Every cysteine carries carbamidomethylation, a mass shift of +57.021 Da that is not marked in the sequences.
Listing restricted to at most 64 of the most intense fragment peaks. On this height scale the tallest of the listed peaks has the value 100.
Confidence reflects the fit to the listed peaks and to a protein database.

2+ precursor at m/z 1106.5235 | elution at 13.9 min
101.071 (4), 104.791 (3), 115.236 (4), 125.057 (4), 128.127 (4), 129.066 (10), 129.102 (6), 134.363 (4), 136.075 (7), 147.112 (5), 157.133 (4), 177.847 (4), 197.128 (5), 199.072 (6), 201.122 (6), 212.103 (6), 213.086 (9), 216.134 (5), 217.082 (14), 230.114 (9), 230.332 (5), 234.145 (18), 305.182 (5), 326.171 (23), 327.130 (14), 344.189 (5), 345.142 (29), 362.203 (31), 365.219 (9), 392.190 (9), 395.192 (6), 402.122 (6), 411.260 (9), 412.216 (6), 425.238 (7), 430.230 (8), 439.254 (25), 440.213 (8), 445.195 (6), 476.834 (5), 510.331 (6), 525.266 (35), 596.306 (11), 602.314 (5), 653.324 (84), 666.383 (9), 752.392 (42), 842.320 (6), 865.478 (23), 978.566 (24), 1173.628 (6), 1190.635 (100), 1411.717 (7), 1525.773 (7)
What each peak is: y1 (147.112), y2 (234.145), y3 (305.182), y4 (362.203), y5 (525.266), y6 (596.306), y7 (653.324), y8 (752.392), y9 (865.478), y10 (978.566), y12 (1190.635), b2 (129.066), b3 (230.114), b4 (345.142), y1-H2O (129.102), y2-H2O (216.134), y4-H2O (344.189), y12-NH3 (1173.628), b3-H2O (212.103), b4-H2O (327.130), b5-H2O (440.213), b9-NH3 (842.320), a2 (101.071), internal TD-H2O (199.072), internal PD (213.086), internal TD (217.082), internal PDL (326.171), internal PDLL (439.254), internal TDID (445.195), imm. Y (136.075)
Rank 1: GATDIDDNGYPDLLVGAYGASK 0.99
Explained intensity: 81%
Backbone bonds with an ion: 14 of 21
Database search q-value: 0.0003

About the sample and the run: Recorded for this sample: material: cells. Protease: trypsin. Source instrument: Orbitrap Fusion Lumos.